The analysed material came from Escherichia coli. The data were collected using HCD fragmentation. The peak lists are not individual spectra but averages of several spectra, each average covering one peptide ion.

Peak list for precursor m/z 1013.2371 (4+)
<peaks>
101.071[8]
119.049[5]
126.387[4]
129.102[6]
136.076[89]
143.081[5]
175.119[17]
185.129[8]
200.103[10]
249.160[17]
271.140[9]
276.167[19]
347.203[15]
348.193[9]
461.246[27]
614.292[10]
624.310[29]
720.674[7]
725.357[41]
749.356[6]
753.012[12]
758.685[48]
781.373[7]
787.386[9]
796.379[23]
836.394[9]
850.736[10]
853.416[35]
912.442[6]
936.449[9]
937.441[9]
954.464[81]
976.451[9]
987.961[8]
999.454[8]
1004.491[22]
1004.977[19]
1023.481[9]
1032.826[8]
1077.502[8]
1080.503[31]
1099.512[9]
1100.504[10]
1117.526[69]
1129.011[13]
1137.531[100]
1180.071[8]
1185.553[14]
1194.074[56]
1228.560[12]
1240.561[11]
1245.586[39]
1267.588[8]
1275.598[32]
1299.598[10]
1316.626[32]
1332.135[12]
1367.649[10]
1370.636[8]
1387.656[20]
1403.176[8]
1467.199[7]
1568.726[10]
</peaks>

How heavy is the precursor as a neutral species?
4048.919 Da, calculated as (m/z − 1.00728) × 4.

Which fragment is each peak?
imm(Q) at 101.071; imm(Y) at 136.076; internal-AA at 143.081; y1 at 175.119; internal-LA at 185.129; internal-AQ at 200.103; a2 at 249.160; internal-AAQ at 271.140; y2 at 276.167; y3 at 347.203; internal-YLA at 348.193; y4 at 461.246; y10-H2O 2+ at 614.292; y5 at 624.310; b20 3+ at 720.674; y6 at 725.357; b21 3+ at 758.685; b22 3+ at 796.379; y7-NH3 at 836.394; b23 3+ at 850.736; y7 at 853.416; y8-H2O at 936.449; y8-H2O M+1 at 937.441; y8 at 954.464; b9 at 976.451; b18 2+ at 987.961; b19 2+ at 1023.481; b28 3+ at 1032.826; b10 at 1077.502; b20 2+ at 1080.503; y9-H2O at 1099.512; y9-NH3 at 1100.504; y9 at 1117.526; b21-NH3 2+ at 1129.011; b21 2+ at 1137.531; b22-NH3 2+ at 1185.553; b22 2+ at 1194.074; y10-NH3 at 1228.560; b11 at 1240.561; y10 at 1245.586; b23 2+ at 1275.598; y11-NH3 at 1299.598; y11 at 1316.626; b24 2+ at 1332.135; b25 2+ at 1367.649; y12-NH3 at 1370.636; y12 at 1387.656; b26 2+ at 1403.176; b27 2+ at 1467.199; b15 at 1568.726

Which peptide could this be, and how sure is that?
#1 YIGNGDRAETYTGGLKYDANNIYLAAQYTQTYNATR | firm, 99%